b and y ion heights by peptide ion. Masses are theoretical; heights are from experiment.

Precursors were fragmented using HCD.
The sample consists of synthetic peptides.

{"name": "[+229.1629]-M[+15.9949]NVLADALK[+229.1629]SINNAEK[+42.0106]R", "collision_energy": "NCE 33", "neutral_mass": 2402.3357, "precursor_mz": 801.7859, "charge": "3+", "peaks": [[175.119, 130, "y1"], [345.224, 280, "y2"], [377.206, 60, "b1"], [474.267, 20, "y3"], [491.249, 20, "b2"], [545.304, 20, "y4"], [590.317, 50, "b3"], [659.347, 20, "y5"], [665.886, 50, "y9²⁺"], [703.401, 40, "b4"], [715.926, 120, "b9²⁺"], [722.428, 60, "y10²⁺"], [757.946, 999, "y11²⁺"], [759.442, 60, "b10²⁺"], [774.438, 160, "b5"], [815.460, 90, "y12²⁺"], [815.984, 80, "b11²⁺"], [850.978, 70, "y13²⁺"], [873.005, 40, "b12²⁺"], [886.474, 30, "y7"], [889.465, 200, "b6"], [907.520, 90, "y14²⁺"], [930.027, 30, "b13²⁺"], [957.055, 40, "y15²⁺"], [965.545, 30, "b14²⁺"], [973.506, 90, "y8"], [1014.076, 110, "y16²⁺"], [1030.067, 150, "b15²⁺"], [1115.119, 50, "b16²⁺"]]}

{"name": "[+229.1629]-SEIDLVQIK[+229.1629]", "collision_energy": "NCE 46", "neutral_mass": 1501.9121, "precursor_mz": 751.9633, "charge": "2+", "peaks": [[317.202, 260, "b1"], [376.276, 290, "y1"], [446.245, 500, "b2"], [489.360, 120, "y2"], [559.329, 100, "b3"], [617.418, 70, "y3"], [674.356, 999, "b4"], [716.487, 30, "y4"], [787.440, 210, "b5"], [829.571, 10, "y5"], [886.508, 70, "b6"], [1014.567, 20, "b7"]]}

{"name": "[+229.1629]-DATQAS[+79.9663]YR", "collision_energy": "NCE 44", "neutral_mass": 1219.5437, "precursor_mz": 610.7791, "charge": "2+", "peaks": [[175.119, 999, "y1"], [338.182, 310, "y2"], [345.197, 509, "b1"], [416.234, 350, "b2"], [517.282, 619, "b3"], [645.341, 490, "b4"], [716.378, 190, "b5"]]}

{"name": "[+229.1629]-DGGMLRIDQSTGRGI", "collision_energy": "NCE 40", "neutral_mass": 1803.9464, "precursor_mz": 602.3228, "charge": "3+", "peaks": [[132.102, 60, "y1"], [189.123, 100, "y2"], [345.197, 220, "b1"], [402.246, 70, "y4"], [430.237, 280, "b6²⁺"], [459.240, 240, "b3"], [486.779, 30, "b7²⁺"], [503.294, 80, "y5"], [544.292, 999, "b8²⁺"], [590.281, 589, "b4"], [608.321, 170, "b9²⁺"], [651.837, 100, "b10²⁺"], [702.375, 180, "y13²⁺"], [703.365, 230, "b5"], [718.384, 649, "y7"], [730.886, 559, "y14²⁺"], [833.411, 270, "y8"], [946.495, 140, "y9"]]}

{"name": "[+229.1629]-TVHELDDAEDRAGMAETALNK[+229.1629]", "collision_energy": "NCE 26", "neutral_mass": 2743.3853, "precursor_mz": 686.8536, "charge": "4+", "peaks": [[245.663, 20, "y2²⁺"], [284.176, 130, "b3²⁺"], [302.205, 60, "y3²⁺"], [337.724, 10, "y4²⁺"], [348.698, 300, "b4²⁺"], [376.276, 250, "y1"], [388.247, 10, "y5²⁺"], [405.240, 100, "b5²⁺"], [430.286, 80, "b2"], [462.753, 160, "b6²⁺"], [490.319, 999, "y2"], [520.267, 160, "b7²⁺"], [546.936, 20, "b13³⁺"], [555.785, 80, "b8²⁺"], [567.345, 100, "b3"], [590.616, 70, "b14³⁺"], [603.403, 529, "y3"], [614.295, 150, "b15³⁺"], [620.306, 40, "b9²⁺"], [657.309, 380, "b16³⁺"], [674.440, 200, "y4"], [677.820, 40, "b10²⁺"], [690.992, 340, "b17³⁺"], [695.887, 30, "y11²⁺"], [696.388, 70, "b4"], [714.671, 30, "b18³⁺"], [752.365, 10, "b19³⁺"], [753.401, 30, "y12²⁺"], [755.870, 20, "b11²⁺"], [775.488, 100, "y5"], [791.389, 30, "b12²⁺"], [817.922, 40, "y13²⁺"], [819.900, 60, "b13²⁺"], [853.441, 80, "y14²⁺"], [885.420, 150, "b14²⁺"], [904.530, 20, "y6"], [910.954, 100, "y15²⁺"], [920.938, 170, "b15²⁺"], [924.499, 20, "b6"], [968.468, 190, "y16²⁺"], [985.460, 400, "b16²⁺"], [1025.010, 110, "y17²⁺"], [1035.984, 180, "b17²⁺"], [1039.526, 20, "b7"], [1071.502, 370, "b18²⁺"], [1089.531, 20, "y18²⁺"], [1128.044, 30, "b19²⁺"]]}

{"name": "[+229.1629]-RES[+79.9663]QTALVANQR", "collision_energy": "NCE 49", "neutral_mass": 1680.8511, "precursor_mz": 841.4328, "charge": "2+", "peaks": [[175.119, 999, "y1"], [303.178, 190, "y2"], [386.271, 490, "b1"], [417.220, 110, "y3"], [488.258, 180, "y4"], [515.314, 120, "b2"], [587.326, 100, "y5"], [700.410, 90, "y6"], [771.447, 140, "y7"], [872.495, 70, "y8"], [1000.553, 40, "y9"]]}

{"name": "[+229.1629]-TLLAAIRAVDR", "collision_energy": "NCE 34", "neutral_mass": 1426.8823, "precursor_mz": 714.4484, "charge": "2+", "peaks": [[175.119, 709, "y1"], [290.146, 20, "y2"], [331.218, 210, "b1"], [389.214, 10, "y3"], [444.302, 180, "b2"], [460.251, 60, "y4"], [484.826, 60, "b7²⁺"], [520.345, 20, "b8²⁺"], [549.343, 10, "y10²⁺"], [557.386, 160, "b3"], [569.879, 50, "b9²⁺"], [627.393, 999, "b10²⁺"], [628.423, 180, "b4"], [699.460, 230, "b5"], [800.474, 10, "y7"], [812.544, 80, "b6"], [871.511, 20, "y8"], [968.645, 40, "b7"], [984.595, 20, "y9"], [1253.778, 579, "b10"]]}

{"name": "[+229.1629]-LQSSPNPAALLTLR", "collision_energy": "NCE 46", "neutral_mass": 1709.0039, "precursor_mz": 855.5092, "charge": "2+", "peaks": [[175.119, 809, "y1"], [288.203, 160, "y2"], [343.254, 829, "b1"], [389.251, 130, "y3"], [471.313, 679, "b2"], [502.335, 110, "y4"], [558.345, 360, "b3"], [615.419, 70, "y5"], [645.377, 709, "b4"], [686.456, 80, "y6"], [742.430, 20, "b5"], [757.493, 40, "y7"], [854.546, 190, "y8"], [856.473, 999, "b6"], [953.525, 20, "b7"], [968.589, 30, "y9"], [1024.562, 80, "b8"], [1065.641, 140, "y10"], [1095.600, 70, "b9"], [1152.674, 40, "y11"], [1208.684, 10, "b10"], [1239.706, 60, "y12"], [1367.764, 30, "y13"]]}